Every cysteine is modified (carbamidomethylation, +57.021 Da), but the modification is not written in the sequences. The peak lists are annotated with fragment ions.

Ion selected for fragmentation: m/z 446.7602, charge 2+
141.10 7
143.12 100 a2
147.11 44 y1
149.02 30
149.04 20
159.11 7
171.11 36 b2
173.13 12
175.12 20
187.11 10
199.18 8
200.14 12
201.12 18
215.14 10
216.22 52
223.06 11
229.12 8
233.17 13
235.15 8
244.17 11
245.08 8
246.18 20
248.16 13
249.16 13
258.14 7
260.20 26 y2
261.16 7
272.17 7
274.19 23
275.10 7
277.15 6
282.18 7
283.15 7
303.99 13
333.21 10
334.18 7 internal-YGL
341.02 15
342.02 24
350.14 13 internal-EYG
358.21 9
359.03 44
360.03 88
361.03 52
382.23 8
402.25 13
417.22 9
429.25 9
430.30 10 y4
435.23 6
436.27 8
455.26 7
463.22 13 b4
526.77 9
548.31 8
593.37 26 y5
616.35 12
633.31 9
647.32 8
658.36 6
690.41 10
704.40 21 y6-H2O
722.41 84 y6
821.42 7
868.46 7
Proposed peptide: AVEYGLIK (confidence 0.98)
Mods: none | Chemical formula: C42H69N9O12 | Precursor error: -0.8 ppm | Matched intensity: 33% | Bond coverage: 5 of 7 | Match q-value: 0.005 | Precursor neutral mass: 891.506 Da

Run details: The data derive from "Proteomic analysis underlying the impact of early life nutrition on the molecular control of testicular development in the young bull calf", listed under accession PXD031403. Sample origin: Bos taurus. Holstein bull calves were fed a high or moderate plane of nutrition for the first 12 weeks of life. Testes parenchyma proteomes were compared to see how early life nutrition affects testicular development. Sample conditions: material: testes parenchyma. Protease used: trypsin. The instrument was Q Exactive, and the fragmentation method was HCD.